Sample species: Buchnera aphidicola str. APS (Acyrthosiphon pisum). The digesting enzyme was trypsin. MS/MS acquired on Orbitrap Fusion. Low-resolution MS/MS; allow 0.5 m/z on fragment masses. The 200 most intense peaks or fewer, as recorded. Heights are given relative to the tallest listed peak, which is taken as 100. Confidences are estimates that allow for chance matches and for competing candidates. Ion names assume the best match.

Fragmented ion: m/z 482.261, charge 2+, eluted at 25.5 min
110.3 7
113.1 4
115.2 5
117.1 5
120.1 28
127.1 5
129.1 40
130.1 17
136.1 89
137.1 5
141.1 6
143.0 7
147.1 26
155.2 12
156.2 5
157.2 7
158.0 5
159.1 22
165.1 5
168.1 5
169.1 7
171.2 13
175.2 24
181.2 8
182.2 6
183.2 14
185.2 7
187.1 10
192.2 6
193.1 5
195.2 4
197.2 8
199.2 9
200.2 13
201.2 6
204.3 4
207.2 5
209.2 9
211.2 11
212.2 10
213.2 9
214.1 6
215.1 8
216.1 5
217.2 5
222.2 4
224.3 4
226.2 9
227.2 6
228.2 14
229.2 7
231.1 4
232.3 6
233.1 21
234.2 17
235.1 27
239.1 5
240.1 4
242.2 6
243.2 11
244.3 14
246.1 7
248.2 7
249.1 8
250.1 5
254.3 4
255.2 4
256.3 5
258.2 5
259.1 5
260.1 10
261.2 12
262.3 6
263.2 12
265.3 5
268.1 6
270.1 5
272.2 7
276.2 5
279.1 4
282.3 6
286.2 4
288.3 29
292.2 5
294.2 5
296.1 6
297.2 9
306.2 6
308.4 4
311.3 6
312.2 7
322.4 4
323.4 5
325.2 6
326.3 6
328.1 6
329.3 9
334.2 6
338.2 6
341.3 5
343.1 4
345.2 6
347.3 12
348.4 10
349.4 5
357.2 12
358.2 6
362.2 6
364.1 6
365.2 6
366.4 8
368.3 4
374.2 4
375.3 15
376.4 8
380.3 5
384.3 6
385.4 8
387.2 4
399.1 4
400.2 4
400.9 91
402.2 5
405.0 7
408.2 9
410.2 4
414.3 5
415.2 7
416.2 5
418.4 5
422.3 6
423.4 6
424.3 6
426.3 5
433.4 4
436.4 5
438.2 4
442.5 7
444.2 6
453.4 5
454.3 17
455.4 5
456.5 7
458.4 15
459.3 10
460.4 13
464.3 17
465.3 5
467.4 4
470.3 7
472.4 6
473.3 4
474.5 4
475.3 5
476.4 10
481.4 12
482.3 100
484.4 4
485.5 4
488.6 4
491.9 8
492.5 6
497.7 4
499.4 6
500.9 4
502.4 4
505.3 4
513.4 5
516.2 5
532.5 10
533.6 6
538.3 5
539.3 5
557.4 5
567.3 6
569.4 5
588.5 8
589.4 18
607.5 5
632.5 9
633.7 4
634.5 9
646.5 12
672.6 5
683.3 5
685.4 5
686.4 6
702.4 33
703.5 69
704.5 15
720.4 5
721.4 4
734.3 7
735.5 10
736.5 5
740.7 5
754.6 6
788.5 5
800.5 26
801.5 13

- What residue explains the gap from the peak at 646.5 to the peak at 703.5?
  Between the peaks lies a gap of 57.0, matching glycine (G), for which the residue mass is 57.0.

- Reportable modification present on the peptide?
  None.

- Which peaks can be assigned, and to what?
  147.1 y1 +K, 234.2 y2 +S, 347.3 y3 +L, 476.4 y4 +E, 589.4 y5 +L, 646.5 y6 +G, 703.5 y7 +G, 800.5 y8 +P, 400.9 y8(2+), 261.2 b2 +YP, 375.3 b4 +GG, 129.1 y1-H2O, 329.3 y3-H2O, 243.2 b2-H2O, 357.2 b4-H2O, 470.3 b5-H2O, 233.1 a2, 704.5 y7 iso1, 801.5 y8 iso1

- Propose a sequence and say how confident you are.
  {"YPGGLELSK": "99%"}

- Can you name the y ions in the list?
  y1, y2, y3, y4, y5, y6, y7 and y8.

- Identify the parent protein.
  tRNA N6-adenosine threonylcarbamoyltransferase (tsaD, P57166), residues 176 to 184.

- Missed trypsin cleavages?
  Missed cleavages: none.

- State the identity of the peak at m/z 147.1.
  At m/z 147.1 the ion is y1, which denotes the last residue (K), charge 1+.